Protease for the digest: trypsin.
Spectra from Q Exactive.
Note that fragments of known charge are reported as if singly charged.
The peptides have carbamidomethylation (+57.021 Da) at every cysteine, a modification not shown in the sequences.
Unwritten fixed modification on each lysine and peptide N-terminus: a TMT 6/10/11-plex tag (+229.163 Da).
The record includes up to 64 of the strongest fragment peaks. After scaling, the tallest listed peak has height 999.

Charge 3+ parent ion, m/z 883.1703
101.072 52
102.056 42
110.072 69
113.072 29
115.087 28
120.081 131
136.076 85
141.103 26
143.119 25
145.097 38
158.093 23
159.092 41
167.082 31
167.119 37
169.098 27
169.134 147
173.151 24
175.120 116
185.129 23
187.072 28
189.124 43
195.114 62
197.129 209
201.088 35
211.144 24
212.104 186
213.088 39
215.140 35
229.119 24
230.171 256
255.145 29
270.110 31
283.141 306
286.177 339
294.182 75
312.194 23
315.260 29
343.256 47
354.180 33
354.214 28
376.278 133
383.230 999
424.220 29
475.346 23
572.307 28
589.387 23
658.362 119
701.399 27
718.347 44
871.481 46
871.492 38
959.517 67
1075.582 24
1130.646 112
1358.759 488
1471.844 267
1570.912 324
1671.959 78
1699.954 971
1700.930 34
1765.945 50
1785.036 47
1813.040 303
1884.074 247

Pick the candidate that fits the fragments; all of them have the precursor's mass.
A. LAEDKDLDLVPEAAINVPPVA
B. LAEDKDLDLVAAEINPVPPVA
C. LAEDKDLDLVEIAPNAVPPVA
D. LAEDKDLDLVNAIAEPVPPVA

Chosen: C (LAEDKDLDLVEIAPNAVPPVA).

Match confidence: 0.99
Fragment matches: y4 at 383.23, b11 at 1699.95, b8 at 1358.76, y3 at 286.18, b10 at 1570.91, internal APN at 283.14, b12 at 1813.04, b9 at 1471.84, tag ion at 230.17, b13 at 1884.07, internal VP at 197.13, internal PN at 212.10, internal VP-CO at 169.13, b4 at 658.36, b6 at 1130.65, a11 at 1671.96, internal VPP at 294.18, internal PP at 195.11, b1 at 343.26, a12 at 1785.04, y2 at 189.12, imm. E at 102.06, internal PP-CO at 167.12, internal AE at 201.09, internal APNA at 354.18, a1 at 315.26, internal AP at 169.10, internal DKDL at 701.40, internal AP-CO at 141.10, internal DL at 229.12, internal IA at 185.13